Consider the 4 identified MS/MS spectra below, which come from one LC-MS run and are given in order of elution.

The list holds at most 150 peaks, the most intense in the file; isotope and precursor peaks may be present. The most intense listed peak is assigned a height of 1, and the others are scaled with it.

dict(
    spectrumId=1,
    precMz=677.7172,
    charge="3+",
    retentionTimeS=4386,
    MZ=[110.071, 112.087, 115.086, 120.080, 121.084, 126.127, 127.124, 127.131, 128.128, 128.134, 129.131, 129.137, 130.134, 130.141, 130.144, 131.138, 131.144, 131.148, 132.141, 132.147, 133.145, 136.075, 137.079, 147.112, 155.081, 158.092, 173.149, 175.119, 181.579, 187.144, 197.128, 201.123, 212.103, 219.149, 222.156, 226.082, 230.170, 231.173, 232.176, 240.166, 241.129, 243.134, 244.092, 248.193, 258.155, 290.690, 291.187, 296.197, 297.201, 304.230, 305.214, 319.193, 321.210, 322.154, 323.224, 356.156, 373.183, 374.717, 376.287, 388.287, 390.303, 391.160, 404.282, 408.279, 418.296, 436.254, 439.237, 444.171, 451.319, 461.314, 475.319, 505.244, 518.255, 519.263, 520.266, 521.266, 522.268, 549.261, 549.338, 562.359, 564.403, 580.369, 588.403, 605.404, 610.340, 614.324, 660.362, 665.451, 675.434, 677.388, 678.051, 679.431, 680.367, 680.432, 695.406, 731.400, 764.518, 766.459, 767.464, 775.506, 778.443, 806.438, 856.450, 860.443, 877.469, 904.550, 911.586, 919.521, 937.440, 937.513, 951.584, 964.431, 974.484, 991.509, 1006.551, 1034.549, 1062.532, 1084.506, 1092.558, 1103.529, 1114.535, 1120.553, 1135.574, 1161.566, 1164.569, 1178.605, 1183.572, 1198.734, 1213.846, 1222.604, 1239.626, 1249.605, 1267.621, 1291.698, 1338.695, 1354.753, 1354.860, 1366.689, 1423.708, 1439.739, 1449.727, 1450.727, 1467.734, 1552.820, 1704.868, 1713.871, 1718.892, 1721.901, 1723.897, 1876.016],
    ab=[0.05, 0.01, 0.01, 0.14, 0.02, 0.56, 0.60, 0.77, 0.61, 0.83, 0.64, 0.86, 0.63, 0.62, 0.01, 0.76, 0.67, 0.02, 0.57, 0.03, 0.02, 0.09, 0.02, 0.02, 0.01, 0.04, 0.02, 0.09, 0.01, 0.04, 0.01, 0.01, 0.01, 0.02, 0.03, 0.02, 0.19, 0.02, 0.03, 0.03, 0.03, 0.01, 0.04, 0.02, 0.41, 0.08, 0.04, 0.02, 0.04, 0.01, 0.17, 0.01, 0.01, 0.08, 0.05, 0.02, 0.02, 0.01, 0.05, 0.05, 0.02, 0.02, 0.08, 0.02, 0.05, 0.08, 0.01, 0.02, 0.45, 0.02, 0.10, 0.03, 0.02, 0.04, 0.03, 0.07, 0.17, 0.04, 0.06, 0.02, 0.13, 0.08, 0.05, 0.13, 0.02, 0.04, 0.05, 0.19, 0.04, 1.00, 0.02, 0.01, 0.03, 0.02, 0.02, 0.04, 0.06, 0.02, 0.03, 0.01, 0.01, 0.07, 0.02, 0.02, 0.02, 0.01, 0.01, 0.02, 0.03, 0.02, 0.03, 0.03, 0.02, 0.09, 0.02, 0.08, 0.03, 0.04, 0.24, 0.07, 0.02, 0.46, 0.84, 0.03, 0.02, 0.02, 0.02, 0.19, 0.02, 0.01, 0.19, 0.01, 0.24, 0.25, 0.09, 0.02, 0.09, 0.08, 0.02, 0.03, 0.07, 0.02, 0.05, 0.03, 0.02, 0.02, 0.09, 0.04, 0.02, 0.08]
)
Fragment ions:
* 451.319 = y1
* 564.403 = y2
* 665.451 = y3
* 764.518 = y4
* 911.586 = y5
* 1354.753 = y9
* 461.314 = b1
* 562.359 = b2
* 374.717 = b4²⁺
* 877.469 = b5
* 439.237 = b5²⁺
* 991.509 = b6
* 1120.553 = b7
* 1267.621 = b8
* 1366.689 = b9
* 1467.734 = b10
* 1552.820 = y11-H2O
* 660.362 = b3-NH3
* 731.400 = b4-NH3
* 860.443 = b5-NH3
* 974.484 = b6-NH3
* 1103.529 = b7-NH3
* 1249.605 = b8-H2O
* 1449.727 = b10-H2O
* 1092.558 = a7
* 1239.626 = a8
* 1338.695 = a9
* 1439.739 = a10
* 391.160 = int. NEF
* 444.171 = int. AENE
* 112.087 = immonium R-NH3
* 120.080 = immonium F
* 305.214 = whole tag
* 126.127 = reporter
* 127.124 = reporter
* 127.131 = reporter
* 128.128 = reporter
* 128.134 = reporter
* 129.131 = reporter
* 129.137 = reporter
* 130.134 = reporter
* 130.141 = reporter
* 130.144 = reporter
* 131.138 = reporter
* 131.144 = reporter
* 131.148 = reporter
* 132.141 = reporter
* 132.147 = reporter
* 133.145 = reporter
* 121.084 = immonium F+i
* 1450.727 = b10-H2O+i
Shortlist:
* [TMTpro]-RTN[Deamidated]AENEFVTIK[TMTpro] (very strong, 98%)

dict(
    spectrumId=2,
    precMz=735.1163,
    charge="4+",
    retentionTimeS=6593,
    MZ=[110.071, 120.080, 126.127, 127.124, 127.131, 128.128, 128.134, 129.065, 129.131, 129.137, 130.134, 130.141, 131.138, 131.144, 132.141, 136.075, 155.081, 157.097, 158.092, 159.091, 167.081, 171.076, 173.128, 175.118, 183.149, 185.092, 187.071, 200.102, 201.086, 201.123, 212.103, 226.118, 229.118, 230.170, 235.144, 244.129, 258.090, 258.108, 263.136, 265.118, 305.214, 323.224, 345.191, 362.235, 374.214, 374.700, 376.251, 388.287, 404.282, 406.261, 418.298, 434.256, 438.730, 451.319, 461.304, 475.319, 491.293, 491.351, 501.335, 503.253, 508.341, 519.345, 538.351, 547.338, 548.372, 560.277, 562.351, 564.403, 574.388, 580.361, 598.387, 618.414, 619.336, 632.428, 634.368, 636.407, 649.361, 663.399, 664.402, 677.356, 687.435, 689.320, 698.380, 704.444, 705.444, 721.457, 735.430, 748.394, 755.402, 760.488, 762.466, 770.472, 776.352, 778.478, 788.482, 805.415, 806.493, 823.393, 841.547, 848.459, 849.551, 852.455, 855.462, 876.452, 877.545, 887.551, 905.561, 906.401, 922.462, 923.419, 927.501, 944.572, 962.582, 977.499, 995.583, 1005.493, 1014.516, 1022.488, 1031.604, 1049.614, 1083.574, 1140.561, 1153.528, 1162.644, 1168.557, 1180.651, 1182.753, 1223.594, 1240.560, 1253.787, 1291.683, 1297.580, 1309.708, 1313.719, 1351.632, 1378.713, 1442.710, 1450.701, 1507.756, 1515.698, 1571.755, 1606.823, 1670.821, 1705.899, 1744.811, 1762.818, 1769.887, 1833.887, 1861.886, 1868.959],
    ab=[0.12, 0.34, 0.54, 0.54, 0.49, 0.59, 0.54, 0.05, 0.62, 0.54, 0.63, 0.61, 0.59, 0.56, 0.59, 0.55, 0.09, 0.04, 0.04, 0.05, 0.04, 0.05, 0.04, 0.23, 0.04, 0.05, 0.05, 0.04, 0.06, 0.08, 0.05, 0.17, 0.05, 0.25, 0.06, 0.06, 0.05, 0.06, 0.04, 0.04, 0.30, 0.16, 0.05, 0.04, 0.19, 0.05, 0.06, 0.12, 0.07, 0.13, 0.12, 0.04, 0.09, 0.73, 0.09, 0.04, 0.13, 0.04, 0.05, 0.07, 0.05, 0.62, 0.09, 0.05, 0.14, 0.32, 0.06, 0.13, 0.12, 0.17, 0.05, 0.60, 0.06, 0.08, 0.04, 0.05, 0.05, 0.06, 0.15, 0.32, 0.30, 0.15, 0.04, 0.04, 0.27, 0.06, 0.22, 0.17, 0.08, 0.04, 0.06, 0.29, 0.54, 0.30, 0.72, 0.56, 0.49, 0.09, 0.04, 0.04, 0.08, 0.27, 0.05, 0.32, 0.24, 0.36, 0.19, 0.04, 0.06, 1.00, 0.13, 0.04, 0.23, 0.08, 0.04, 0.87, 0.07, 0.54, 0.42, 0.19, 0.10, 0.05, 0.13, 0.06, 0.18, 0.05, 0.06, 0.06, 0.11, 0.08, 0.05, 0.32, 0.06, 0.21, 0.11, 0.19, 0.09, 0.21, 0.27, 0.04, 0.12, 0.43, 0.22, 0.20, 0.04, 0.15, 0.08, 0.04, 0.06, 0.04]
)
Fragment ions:
* 451.319 = y1
* 580.361 = y2
* 1571.755 = y11
* 1670.821 = y12
* 1769.887 = y13
* 491.293 = b1
* 677.356 = b3
* 748.394 = b4
* 805.415 = b5
* 876.452 = b6
* 1005.493 = b7
* 1168.557 = b8
* 1762.818 = b14
* 1861.886 = b15
* 562.351 = y2-H2O
* 663.399 = y3-CH4SO
* 1507.756 = y11-CH4SO
* 1606.823 = y12-CH4SO
* 1705.899 = y13-CH4SO
* 1868.959 = y14-CH4SO
* 1022.488 = y15-H2O²⁺
* 1744.811 = b14-H2O
* 649.361 = a3
* 848.459 = a6
* 977.499 = a7
* 1140.561 = a8
* 1833.887 = a15
* 200.102 = int. AGA
* 258.108 = int. GEA
* 120.080 = immonium F
* 136.075 = immonium Y
* 159.091 = immonium W
* 305.214 = whole tag
* 126.127 = reporter
* 127.124 = reporter
* 127.131 = reporter
* 128.128 = reporter
* 128.134 = reporter
* 129.131 = reporter
* 129.137 = reporter
* 130.134 = reporter
* 130.141 = reporter
* 131.138 = reporter
* 131.144 = reporter
* 132.141 = reporter
Shortlist:
* [TMTpro]-WGEAGAEYVVESTGVFTTM[Oxidation]EK[TMTpro] + a sodium ion in place of a proton (+21.982 Da) (site open) (strong, 90%)

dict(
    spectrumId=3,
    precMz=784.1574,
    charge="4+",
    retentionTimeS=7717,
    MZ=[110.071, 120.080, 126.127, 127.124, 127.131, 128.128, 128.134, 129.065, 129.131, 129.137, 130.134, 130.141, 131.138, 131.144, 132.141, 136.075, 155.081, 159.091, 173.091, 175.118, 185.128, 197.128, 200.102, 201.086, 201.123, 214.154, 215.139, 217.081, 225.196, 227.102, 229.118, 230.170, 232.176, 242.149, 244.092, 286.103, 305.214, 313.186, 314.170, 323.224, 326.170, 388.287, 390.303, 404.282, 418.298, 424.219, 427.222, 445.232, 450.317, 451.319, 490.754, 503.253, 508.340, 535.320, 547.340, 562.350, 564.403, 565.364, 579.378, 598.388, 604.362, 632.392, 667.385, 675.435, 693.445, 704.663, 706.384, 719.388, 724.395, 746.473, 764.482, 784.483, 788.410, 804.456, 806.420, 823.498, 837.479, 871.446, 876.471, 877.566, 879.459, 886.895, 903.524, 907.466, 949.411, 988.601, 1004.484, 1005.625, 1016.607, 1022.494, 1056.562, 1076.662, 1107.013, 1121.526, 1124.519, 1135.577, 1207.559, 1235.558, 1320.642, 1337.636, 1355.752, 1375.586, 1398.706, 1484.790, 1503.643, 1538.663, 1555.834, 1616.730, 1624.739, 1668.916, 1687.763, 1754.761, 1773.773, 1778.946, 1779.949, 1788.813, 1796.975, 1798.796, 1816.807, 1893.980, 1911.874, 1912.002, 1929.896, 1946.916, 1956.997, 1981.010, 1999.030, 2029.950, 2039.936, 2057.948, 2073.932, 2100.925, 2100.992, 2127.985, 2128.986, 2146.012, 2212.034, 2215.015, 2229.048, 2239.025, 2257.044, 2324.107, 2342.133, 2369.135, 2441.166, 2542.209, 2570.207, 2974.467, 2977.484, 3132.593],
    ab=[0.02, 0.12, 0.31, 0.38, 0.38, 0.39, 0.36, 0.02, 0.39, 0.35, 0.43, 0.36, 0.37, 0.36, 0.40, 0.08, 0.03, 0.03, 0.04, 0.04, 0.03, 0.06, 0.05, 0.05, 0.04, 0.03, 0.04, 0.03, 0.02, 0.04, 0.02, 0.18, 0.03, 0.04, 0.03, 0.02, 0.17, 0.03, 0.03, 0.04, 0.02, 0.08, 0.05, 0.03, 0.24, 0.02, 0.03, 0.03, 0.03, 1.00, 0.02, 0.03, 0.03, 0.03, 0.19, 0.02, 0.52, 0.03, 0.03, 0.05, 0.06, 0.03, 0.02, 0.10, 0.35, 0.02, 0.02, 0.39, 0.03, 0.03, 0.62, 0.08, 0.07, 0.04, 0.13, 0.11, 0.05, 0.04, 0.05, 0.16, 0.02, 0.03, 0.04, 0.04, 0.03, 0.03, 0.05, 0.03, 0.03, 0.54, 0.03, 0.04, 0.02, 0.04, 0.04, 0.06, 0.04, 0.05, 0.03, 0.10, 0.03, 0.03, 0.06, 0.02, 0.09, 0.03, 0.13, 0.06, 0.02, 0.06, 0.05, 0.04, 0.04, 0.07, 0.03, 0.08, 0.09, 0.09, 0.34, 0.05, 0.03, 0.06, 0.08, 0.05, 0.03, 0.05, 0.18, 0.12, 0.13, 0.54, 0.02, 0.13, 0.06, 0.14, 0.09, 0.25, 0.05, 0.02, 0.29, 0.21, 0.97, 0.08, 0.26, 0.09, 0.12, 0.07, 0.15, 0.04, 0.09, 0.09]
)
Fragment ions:
* 451.319 = y1
* 564.403 = y2
* 693.445 = y3
* 764.482 = y4
* 877.566 = y5
* 1005.625 = y6
* 1076.662 = y7
* 1484.790 = y10
* 1555.834 = y11
* 1668.916 = y12
* 1796.975 = y13
* 1912.002 = y14
* 1999.030 = y15
* 1056.562 = y16²⁺
* 418.298 = b1
* 547.340 = b2
* 604.362 = b3
* 719.388 = b4
* 806.420 = b5
* 907.466 = b6
* 1022.494 = b7
* 1135.577 = b8
* 1337.636 = b10
* 1816.807 = b14
* 1929.896 = b15
* 2057.948 = b16
* 2257.044 = b18
* 2441.166 = b20
* 2570.207 = b21
* 675.435 = y3-H2O
* 746.473 = y4-H2O
* 988.601 = y6-NH3
* 1893.980 = y14-H2O
* 1981.010 = y15-H2O
* 788.410 = b5-H2O
* 1004.484 = b7-H2O
* 1798.796 = b14-H2O
* 1911.874 = b15-H2O
* 2039.936 = b16-H2O
* 2239.025 = b18-H2O
* 390.303 = a1
* 1788.813 = a14
* 2029.950 = a16
* 2229.048 = a18
* 2542.209 = a21
* 173.091 = int. AE-CO
* 185.128 = int. IA
* 200.102 = int. QA
* 201.086 = int. AE
* 201.123 = int. LS
* 214.154 = int. QI-CO
* 217.081 = int. TD
* 229.118 = int. DL
* 242.149 = int. QI
* 244.092 = int. DQ
* 313.186 = int. QIA
* 314.170 = int. IAE
* 305.214 = whole tag
* 126.127 = reporter
* 127.124 = reporter
* 127.131 = reporter
* 128.128 = reporter
* 128.134 = reporter
* 129.131 = reporter
* 129.137 = reporter
* 130.134 = reporter
* 130.141 = reporter
* 131.138 = reporter
* 131.144 = reporter
* 132.141 = reporter
Shortlist:
* [TMTpro]-LEGDSTDLSDQIAELQAQIAELK[TMTpro], carrying a calcium ion in place of two protons (+37.947 Da) at an undetermined site (strong, 90%)

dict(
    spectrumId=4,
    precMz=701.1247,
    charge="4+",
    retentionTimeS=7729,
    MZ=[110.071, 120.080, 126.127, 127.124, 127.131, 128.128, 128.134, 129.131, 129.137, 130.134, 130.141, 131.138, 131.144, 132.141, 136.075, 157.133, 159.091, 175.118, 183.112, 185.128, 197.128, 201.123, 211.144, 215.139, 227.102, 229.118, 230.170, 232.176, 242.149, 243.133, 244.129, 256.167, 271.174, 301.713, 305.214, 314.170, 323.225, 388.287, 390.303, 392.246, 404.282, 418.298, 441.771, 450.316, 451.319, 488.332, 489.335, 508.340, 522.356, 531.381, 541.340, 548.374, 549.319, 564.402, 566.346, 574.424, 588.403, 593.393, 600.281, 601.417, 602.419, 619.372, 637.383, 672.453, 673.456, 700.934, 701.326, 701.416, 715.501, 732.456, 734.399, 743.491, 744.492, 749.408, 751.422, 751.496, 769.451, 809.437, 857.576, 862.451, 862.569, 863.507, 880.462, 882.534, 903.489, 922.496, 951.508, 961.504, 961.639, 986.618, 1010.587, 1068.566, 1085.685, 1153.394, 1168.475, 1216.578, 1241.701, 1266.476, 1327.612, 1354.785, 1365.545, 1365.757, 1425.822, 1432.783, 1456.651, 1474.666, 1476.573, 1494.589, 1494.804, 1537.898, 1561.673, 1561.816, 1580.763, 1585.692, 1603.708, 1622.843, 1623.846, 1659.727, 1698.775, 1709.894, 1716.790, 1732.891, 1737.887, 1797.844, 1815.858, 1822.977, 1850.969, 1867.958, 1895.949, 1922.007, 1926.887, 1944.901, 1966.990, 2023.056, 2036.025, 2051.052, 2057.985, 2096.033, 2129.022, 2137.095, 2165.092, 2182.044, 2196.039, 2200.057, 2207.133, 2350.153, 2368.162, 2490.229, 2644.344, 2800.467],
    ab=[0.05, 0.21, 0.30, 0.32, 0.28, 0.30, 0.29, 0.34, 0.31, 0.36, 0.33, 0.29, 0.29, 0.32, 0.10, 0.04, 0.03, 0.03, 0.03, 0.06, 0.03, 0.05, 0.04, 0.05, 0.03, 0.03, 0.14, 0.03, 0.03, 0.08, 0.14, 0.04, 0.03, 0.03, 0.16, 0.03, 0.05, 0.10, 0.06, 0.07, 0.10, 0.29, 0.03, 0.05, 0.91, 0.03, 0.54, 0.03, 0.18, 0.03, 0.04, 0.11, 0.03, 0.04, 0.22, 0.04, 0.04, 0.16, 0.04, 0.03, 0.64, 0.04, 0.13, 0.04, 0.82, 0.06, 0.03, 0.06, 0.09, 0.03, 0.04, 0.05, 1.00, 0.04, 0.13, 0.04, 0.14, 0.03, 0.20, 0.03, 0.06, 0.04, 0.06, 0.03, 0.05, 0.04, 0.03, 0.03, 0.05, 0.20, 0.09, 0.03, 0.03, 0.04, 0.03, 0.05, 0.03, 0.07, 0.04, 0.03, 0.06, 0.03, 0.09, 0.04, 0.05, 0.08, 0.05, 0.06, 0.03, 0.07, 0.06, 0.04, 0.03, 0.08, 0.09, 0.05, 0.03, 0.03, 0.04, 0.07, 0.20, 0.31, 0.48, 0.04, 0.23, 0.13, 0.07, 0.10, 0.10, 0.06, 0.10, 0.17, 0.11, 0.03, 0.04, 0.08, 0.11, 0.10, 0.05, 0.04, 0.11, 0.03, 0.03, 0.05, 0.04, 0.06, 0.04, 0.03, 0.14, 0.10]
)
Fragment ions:
* 451.319 = y1
* 566.346 = y2
* 637.383 = y3
* 751.422 = y4
* 880.462 = y5
* 951.508 = y6
* 1603.708 = y11
* 1716.790 = y12
* 1815.858 = y13
* 1944.901 = y14
* 2057.985 = y15
* 2129.022 = y16
* 2200.057 = y17
* 418.298 = b1
* 489.335 = b2
* 602.419 = b3
* 673.456 = b4
* 744.492 = b5
* 857.576 = b6
* 986.618 = b7
* 1085.685 = b8
* 1365.757 = b10
* 1494.804 = b11
* 1737.887 = b13
* 1850.969 = b14
* 1922.007 = b15
* 2051.052 = b16
* 2165.092 = b17
* 549.319 = y2-NH3
* 619.372 = y3-H2O
* 734.399 = y4-NH3
* 862.451 = y5-H2O
* 1585.692 = y11-H2O
* 1698.775 = y12-H2O
* 1797.844 = y13-H2O
* 1926.887 = y14-H2O
* 2182.044 = y17-H2O
* 390.303 = a1
* 574.424 = a3
* 1709.894 = a13
* 1822.977 = a14
* 2023.056 = a16
* 2137.095 = a17
* 157.133 = int. AI-CO
* 185.128 = int. AI
* 201.123 = int. EV-CO
* 215.139 = int. LE-CO
* 229.118 = int. EV
* 243.133 = int. LE
* 256.167 = int. AIA
* 314.170 = int. ALE
* 305.214 = whole tag
* 126.127 = reporter
* 127.124 = reporter
* 127.131 = reporter
* 128.128 = reporter
* 128.134 = reporter
* 129.131 = reporter
* 129.137 = reporter
* 130.134 = reporter
* 130.141 = reporter
* 131.138 = reporter
* 131.144 = reporter
* 132.141 = reporter
Shortlist:
* [TMTpro]-IAIAALEVLEEENLAENADK[TMTpro] plus a calcium ion in place of two protons (+37.947 Da), site not determined (strong, 90%)

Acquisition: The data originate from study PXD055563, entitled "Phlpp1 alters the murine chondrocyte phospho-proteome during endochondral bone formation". Material from Mus musculus was analysed. Conditions of this sample: material: chondrocytes; extract: total protein (unenriched); fraction: 01. Proteins were cut into peptides with trypsin. Mass spectrometer: Orbitrap Fusion Lumos.